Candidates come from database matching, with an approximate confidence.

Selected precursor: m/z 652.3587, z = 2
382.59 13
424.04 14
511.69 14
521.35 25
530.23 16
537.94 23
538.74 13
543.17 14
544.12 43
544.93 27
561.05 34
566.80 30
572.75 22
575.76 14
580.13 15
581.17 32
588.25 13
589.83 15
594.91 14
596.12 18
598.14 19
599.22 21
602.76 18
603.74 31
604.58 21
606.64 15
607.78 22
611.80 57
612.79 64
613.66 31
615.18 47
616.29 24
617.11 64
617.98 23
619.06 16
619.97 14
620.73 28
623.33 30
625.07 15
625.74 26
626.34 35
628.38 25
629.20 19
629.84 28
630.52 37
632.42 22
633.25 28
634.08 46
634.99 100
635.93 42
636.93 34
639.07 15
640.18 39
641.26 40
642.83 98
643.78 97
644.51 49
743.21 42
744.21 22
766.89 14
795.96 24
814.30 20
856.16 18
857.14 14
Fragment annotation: y9^2 (521.35), b5-H2O (543.17), y4 (544.12), b5 (561.05), y5 (615.18), y5 M+1 (616.29), y6 (743.21), y6 M+1 (744.21), y7 (856.16)
Peptide matches:
* YVNALQAQLQR 90%
Modified residues: none; Chemical formula: C57H94N18O17; Share of listed intensity explained: 14%; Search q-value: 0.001; Residues the ladder does not order: Y1-V2, N3-A4, Q8-R11

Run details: Digestion was done with trypsin. Method used for fragmentation: CID. Fragments were measured at unit resolution, so match them within 0.5 m/z.